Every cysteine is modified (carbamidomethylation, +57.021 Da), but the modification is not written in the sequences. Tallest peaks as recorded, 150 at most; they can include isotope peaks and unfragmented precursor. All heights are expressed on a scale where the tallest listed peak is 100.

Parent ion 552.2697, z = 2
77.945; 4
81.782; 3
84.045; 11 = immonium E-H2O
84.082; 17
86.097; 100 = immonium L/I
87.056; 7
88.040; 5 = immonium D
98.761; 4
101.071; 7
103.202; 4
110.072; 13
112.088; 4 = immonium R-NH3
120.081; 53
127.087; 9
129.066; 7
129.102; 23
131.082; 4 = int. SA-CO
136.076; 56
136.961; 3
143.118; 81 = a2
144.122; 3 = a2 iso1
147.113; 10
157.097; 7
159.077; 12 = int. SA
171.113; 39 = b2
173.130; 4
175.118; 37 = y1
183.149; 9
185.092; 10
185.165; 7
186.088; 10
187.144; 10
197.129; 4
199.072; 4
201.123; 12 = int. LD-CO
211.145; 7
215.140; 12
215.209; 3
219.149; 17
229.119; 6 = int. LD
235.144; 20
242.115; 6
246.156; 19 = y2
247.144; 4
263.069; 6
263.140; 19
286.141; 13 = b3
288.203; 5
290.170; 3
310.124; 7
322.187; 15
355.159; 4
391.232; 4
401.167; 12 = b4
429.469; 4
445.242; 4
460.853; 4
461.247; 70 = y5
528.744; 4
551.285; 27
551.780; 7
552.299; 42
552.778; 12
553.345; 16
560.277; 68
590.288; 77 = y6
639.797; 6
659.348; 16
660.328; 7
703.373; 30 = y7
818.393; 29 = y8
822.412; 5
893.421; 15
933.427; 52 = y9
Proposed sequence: GLDDLEGSAAR (confidence 99%)
Modifications: none; Error: -0.6 ppm; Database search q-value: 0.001; Neutral mass: 1102.525 Da; Residues whose order the peaks leave open: G1-L2, G7-A9

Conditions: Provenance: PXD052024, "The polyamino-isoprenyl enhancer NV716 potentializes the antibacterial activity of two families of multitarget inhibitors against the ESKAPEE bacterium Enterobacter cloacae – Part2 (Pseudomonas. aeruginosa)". The sample under study is from Pseudomonas aeruginosa BWHPSA046. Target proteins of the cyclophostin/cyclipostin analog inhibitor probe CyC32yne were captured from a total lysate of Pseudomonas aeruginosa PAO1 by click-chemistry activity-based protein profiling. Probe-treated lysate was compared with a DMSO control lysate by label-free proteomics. Conditions of this sample: strain: PAO1; material: total cell lysate; extract: streptavidin enrichment of desthiobiotin-clicked proteins. The peptides result from digestion with trypsin. Instrument: Q Exactive Plus. Fragment m/z values are singly charged equivalents where a charge could be assigned, and as recorded otherwise.